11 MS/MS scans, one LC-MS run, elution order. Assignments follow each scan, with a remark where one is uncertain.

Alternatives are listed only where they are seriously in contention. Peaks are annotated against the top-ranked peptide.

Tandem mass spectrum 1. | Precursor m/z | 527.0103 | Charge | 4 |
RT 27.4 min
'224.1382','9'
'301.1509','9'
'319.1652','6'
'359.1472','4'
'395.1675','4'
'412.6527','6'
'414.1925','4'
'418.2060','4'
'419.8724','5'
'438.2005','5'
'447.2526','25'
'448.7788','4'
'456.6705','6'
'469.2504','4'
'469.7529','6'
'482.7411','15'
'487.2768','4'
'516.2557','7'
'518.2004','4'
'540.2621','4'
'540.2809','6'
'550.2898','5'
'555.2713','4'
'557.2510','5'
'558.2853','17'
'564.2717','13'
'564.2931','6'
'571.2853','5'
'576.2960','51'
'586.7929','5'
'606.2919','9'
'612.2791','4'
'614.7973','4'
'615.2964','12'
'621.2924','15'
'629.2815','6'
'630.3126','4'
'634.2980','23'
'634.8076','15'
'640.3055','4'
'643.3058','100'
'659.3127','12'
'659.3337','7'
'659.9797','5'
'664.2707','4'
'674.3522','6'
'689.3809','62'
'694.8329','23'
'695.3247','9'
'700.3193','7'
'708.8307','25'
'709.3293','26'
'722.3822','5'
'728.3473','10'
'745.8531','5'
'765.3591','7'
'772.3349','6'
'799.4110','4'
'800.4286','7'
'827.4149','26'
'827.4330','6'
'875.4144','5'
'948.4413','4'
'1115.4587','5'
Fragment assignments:
y4	447.2526
y5	576.2960
y6	689.3809
y10^2+	571.2853
b4	469.2504
b5	629.2815
b6	728.3473
b7	827.4149
b8^2+	482.7411
b9^2+	564.2717
b10^2+	614.7973
b11^2+	643.3058
b12^2+	708.8307
y5-H2O	558.2853
b9-H2O^2+	555.2713
b11-H2O^2+	634.2980
b12-NH3^2+	700.3193
internal DGK	301.1509
b12^2+ 13C	709.3293
Candidates, best first:
* [Delta:H(2)C(2)]-RGQTC[Carbamidomethyl]VVHYTGMLEDGKK, 70%

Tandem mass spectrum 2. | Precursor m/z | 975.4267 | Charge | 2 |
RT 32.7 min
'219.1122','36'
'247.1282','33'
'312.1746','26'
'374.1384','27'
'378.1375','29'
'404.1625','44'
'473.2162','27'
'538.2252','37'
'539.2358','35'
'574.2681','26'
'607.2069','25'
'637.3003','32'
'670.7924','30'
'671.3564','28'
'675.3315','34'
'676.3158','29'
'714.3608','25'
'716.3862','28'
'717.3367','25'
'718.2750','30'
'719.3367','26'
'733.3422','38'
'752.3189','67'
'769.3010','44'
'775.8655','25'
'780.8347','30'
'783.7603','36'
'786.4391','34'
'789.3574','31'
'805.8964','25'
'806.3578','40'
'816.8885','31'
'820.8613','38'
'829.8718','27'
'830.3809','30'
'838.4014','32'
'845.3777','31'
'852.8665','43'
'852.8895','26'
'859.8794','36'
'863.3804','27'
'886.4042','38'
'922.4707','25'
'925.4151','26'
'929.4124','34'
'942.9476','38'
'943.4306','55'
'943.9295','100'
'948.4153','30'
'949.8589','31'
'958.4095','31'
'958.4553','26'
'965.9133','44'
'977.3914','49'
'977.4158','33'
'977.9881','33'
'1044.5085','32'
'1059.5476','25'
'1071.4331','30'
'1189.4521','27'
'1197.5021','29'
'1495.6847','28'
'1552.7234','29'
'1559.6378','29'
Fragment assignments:
y2	312.1746
y4	574.2681
y5	675.3315
y7	925.4151
y10	1197.5021
b4	538.2252
b5	637.3003
b6	752.3189
y14-NH3^2+	820.8613
precursor-H2O^2+	965.9133
Candidates, best first:
* YQVM[Oxidation]VN[Deamidated]GQSSYTFDHR as its M+1 isotope, 45%

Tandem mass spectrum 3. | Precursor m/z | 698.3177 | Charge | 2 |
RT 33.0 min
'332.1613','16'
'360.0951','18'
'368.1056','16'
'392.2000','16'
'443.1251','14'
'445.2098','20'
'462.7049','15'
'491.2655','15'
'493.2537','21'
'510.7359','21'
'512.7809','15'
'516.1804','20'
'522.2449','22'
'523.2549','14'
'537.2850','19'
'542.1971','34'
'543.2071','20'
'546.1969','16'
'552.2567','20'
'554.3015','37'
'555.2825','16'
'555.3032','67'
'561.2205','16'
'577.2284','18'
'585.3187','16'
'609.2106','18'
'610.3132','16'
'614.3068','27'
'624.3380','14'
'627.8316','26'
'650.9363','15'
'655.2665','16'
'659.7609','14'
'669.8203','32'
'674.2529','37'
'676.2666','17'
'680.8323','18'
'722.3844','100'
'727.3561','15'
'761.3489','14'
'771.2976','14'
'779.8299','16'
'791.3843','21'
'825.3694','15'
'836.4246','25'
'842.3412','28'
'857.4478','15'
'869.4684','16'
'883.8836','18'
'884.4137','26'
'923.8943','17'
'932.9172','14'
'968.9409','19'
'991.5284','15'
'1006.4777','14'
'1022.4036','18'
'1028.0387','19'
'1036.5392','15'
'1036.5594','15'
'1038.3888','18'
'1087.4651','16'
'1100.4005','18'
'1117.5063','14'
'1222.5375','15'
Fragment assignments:
y6	722.3844
y7	836.4246
y9	1036.5392
b3	360.0951
b6	674.2529
b7	771.2976
b8	842.3412
y11-NH3^2+	614.3068
b5-H2O	542.1971
Candidates, best first:
* C[Trioxidation]HATVNPAPFYK, 40%

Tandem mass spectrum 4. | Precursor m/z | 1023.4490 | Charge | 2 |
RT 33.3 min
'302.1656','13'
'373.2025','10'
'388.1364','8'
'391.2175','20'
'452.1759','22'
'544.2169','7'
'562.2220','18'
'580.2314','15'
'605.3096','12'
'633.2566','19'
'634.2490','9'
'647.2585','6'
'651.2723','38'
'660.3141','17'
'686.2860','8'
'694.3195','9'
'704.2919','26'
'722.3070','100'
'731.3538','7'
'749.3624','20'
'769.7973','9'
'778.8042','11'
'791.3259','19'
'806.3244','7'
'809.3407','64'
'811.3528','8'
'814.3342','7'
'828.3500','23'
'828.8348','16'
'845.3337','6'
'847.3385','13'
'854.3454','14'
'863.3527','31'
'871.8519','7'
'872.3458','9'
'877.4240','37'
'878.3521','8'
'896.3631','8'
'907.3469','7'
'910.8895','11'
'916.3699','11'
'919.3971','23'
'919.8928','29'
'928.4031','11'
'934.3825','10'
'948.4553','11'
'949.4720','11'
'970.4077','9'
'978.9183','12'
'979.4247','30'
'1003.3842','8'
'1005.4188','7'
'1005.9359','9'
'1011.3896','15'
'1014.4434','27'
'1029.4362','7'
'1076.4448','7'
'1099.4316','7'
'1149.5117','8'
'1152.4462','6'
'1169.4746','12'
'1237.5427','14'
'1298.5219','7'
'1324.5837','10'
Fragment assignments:
y4	391.2175
y6	605.3096
y8	749.3624
y9	877.4240
y10	948.4553
y13	1237.5427
y14	1324.5837
b5	452.1759
b6	580.2314
b7	651.2723
b8	722.3070
b9	809.3407
b10	896.3631
b11	1011.3896
b13	1169.4746
y4-H2O	373.2025
y8-H2O	731.3538
b6-H2O	562.2220
b7-H2O	633.2566
b7-NH3	634.2490
b8-H2O	704.2919
b9-H2O	791.3259
b10-H2O	878.3521
b13-NH3	1152.4462
precursor-H2O^2+	1014.4434
Candidates, best first:
* GGSYSQAASSN[Deamidated]SAQGSDVSLTA, 99%
Share of listed intensity explained: 55%
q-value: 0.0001
Protein match: Putative HLA class I histocompatibility antigen, alpha chain H (HLA-H, P01893)
Protein's organism: Homo sapiens

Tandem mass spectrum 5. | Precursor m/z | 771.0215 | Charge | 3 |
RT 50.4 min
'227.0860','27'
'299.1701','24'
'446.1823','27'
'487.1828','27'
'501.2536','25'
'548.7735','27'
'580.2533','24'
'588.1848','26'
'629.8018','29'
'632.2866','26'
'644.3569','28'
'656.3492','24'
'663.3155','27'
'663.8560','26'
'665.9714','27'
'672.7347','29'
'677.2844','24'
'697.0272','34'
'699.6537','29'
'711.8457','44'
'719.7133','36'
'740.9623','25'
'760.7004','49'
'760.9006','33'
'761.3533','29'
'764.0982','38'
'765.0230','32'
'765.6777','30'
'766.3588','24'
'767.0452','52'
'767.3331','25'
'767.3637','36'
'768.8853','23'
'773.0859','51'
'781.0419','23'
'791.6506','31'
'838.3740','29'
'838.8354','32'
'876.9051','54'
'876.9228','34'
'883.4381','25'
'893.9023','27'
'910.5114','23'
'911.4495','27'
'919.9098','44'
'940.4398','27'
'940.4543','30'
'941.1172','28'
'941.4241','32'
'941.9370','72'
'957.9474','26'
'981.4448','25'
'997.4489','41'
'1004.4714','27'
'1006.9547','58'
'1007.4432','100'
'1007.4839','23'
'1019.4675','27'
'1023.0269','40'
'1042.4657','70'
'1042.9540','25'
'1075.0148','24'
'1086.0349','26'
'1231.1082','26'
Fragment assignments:
y14^2+	876.9051
y15^2+	941.4241
y16^2+	1006.9547
y17^2+	1042.4657
b3	299.1701
b9	1007.4839
b11^2+	629.8018
precursor-H2O^3+	765.0230
Candidates, best first:
* NLAMEATYINHN[Deamidated]FSQQC[Carbamidomethyl]LR, 25%
* NLAMEATYINHNFSQ[Deamidated]QC[Carbamidomethyl]LR, 10%
* NLAMEATYIN[Deamidated]HNFSQQC[Carbamidomethyl]LR, 10%
* NLAMEATYINHNFSQQ[Deamidated]C[Carbamidomethyl]LR, 10%
Positional isomers that this scan does not fully resolve.

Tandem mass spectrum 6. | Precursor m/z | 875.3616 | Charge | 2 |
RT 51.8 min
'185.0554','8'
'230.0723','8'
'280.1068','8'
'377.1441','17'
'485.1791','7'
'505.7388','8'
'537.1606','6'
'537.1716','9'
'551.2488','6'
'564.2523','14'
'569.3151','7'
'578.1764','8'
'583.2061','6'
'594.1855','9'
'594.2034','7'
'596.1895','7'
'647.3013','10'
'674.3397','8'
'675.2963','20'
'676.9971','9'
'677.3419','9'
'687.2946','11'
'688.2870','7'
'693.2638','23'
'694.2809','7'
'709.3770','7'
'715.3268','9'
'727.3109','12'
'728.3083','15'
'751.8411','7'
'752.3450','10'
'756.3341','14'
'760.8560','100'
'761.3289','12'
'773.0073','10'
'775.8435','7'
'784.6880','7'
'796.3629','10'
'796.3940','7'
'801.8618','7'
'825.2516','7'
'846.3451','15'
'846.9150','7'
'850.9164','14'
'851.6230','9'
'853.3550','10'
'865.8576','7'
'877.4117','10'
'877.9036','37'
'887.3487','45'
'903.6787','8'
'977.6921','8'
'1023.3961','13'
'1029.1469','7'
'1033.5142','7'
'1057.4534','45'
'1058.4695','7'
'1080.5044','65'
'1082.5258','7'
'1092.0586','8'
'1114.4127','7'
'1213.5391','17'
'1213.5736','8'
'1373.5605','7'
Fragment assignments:
y5	564.2523
y6	727.3109
y7	887.3487
y9	1057.4534
y11	1213.5391
y12	1373.5605
y12^2+	687.2946
b3	377.1441
b4	537.1716
b5	594.2034
b6	693.2638
b9	1023.3961
b8-NH3	846.3451
Candidates, best first:
* N[Deamidated]NFC[Carbamidomethyl]GVGIC[Carbamidomethyl]YGSMNR, 60%
* NN[Deamidated]FC[Carbamidomethyl]GVGIC[Carbamidomethyl]YGSMNR, 40%
Positional isomers that this scan does not fully resolve.
Protein match: E3 ubiquitin/ISG15 ligase TRIM25 (TRIM25, Q14258)
Protein's organism: Homo sapiens

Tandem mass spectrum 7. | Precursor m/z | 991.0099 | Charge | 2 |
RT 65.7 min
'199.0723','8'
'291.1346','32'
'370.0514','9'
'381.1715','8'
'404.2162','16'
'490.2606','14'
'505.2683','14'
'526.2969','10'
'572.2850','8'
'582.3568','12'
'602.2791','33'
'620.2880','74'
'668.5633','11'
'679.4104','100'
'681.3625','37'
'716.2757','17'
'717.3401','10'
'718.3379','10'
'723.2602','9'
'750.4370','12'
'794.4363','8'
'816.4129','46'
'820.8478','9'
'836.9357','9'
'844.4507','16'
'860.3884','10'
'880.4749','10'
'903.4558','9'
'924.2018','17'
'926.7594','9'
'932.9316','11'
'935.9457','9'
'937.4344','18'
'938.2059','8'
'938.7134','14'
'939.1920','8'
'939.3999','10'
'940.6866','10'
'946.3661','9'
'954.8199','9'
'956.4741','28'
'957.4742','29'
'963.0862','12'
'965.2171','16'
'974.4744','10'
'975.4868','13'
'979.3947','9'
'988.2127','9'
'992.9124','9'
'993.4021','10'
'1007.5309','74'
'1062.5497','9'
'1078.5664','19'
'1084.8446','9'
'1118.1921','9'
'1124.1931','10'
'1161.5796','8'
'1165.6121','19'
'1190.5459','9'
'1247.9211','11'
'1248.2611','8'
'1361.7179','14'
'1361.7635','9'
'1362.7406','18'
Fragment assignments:
y5	582.3568
y6	679.4104
y7	750.4370
y9	1007.5309
y10	1078.5664
y11	1165.6121
y13	1361.7179
y13^2+	681.3625
b2	291.1346
b3	404.2162
b4	505.2683
b5	620.2880
b6	717.3401
b7	816.4129
b8	903.4558
b9	974.4744
y16-H2O^2+	836.9357
b5-H2O	602.2791
b9-H2O	956.4741
b9-H2O 13C	957.4742
Candidates, best first:
* [Delta:H(2)C(2)]-TYITDPVSAPC[Carbamidomethyl]APPLQPK, 90%
Share of listed intensity explained: 56%
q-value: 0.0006
Protein match: Lipoma-preferred partner (LPP, Q93052)
Protein's organism: Homo sapiens

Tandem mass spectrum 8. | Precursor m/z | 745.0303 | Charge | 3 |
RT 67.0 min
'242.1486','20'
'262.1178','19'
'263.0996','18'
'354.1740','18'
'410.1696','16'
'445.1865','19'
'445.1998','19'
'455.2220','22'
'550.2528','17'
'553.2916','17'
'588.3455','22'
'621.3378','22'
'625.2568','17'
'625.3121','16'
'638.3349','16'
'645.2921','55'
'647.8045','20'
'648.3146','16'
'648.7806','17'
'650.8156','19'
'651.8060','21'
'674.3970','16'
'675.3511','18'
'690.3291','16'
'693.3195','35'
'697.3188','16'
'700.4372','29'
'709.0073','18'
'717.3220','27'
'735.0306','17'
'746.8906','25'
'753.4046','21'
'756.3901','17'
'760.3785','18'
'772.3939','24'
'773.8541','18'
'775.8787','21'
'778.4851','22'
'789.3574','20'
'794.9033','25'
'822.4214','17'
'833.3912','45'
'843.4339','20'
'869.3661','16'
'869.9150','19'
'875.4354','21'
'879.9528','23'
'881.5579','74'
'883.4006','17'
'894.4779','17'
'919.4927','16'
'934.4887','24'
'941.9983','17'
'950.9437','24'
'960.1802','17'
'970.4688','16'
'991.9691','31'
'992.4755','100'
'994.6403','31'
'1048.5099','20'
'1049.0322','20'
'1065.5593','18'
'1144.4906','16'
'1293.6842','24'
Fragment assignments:
y6	645.2921
y12^2+	697.3188
y18^2+	991.9691
y19^2+	1048.5099
b7	753.4046
b14^2+	794.9033
b15^2+	843.4339
y14-NH3^2+	789.3574
b8-H2O	822.4214
b18-H2O^2+	992.4755
internal LAG	242.1486
Candidates, best first:
* HLAGLFNSITSFYHPSNN[Deamidated]GR, 25%
* HLAGLFNSITSFYHPSN[Deamidated]NGR, 5%
Positional isomers that this scan does not fully resolve.

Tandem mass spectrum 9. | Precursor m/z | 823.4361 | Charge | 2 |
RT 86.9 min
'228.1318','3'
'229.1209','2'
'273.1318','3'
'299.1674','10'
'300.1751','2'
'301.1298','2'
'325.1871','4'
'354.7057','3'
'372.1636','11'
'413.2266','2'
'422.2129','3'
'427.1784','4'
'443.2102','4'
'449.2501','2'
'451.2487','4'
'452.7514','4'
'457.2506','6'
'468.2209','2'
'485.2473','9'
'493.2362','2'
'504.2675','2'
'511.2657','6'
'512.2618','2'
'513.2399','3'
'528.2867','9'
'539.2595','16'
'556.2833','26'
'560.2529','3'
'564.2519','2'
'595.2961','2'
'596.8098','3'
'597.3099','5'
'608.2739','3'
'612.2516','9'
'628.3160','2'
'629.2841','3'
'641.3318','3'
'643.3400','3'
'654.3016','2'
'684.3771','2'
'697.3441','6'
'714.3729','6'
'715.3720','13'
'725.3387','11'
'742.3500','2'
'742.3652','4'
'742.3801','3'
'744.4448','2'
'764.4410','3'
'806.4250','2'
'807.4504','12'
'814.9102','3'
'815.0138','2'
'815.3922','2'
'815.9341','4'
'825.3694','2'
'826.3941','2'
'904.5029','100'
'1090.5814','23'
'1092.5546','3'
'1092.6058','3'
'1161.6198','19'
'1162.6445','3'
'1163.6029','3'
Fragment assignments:
y5	597.3099
y7	807.4504
y8	904.5029
y8^2+	452.7514
y9	1090.5814
y10	1161.6198
b3	299.1674
b4	485.2473
b5	556.2833
b6	742.3652
b4-NH3	468.2209
b5-NH3	539.2595
b6-NH3	725.3387
a4	457.2506
a5	528.2867
a6	714.3729
precursor-NH3^2+	814.9102
internal LN	228.1318
internal NW-CO	273.1318
internal NW	301.1298
internal NWA	372.1636
Candidates, best first:
* ALNWAWPPIFFGAR, 90%
Share of listed intensity explained: 67%
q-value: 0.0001
Protein match: Translocator protein (TSPO, P30536)
Protein's organism: Homo sapiens
Termini: one end was not made by the enzyme

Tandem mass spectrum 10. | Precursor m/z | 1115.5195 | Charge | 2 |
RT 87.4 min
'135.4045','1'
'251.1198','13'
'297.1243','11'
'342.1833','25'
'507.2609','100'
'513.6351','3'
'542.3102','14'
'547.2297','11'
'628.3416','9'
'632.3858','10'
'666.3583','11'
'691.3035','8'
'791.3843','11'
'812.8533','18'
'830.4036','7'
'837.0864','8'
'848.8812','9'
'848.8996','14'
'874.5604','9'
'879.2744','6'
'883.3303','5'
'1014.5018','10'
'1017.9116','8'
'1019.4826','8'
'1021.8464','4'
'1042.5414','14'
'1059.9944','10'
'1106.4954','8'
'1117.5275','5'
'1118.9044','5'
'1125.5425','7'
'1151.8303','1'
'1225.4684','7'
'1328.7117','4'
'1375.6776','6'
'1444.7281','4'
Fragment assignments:
y2	297.1243
y4	507.2609
b5	542.3102
b7	830.4036
b14^2+	812.8533
internal PLM	342.1833
Candidates, best first:
* DISILQC[Carbamidomethyl]HGDC[Carbamidomethyl]DPLVPLMF, 80%

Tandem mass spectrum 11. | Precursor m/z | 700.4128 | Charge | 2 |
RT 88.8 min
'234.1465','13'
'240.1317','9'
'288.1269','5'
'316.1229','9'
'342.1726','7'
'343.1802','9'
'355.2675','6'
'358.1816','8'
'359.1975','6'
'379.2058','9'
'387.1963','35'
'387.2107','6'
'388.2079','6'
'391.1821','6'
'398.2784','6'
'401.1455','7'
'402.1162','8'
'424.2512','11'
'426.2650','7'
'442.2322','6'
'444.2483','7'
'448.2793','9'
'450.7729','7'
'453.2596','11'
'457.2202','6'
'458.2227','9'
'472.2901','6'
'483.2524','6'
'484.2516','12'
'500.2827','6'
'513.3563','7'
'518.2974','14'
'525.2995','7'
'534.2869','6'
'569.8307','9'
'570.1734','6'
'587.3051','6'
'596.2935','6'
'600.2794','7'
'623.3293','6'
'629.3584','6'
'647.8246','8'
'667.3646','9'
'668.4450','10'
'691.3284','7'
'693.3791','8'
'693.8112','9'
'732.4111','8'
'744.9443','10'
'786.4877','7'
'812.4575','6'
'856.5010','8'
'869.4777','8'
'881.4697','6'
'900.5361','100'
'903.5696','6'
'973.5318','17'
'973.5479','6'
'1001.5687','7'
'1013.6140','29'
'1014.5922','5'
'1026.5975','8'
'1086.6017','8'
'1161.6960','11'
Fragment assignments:
y2	234.1465
y4	448.2793
y8	900.5361
y8^2+	450.7729
y9	1013.6140
b2	240.1317
b3	387.1963
b4	500.2827
y11-NH3^2+	629.3584
b4-NH3	483.2524
a4	472.2901
Candidates, best first:
* [Delta:H(2)C(2)]-VNFLPEIITLSK, 35%

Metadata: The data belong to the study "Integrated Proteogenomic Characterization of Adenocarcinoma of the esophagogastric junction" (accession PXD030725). Sample from Homo sapiens. Proteomic and phosphoproteomic profiling of esophagogastric junction adenocarcinoma tumors and paired normal adjacent tissues from patients. The design supports tumor versus normal adjacent tissue comparisons and comparison of proteomic subtypes among tumors. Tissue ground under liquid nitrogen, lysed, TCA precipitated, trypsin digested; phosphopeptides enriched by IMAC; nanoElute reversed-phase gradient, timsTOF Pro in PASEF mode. Recorded for this sample: material: esophagogastric junction tissue. Protease used: trypsin.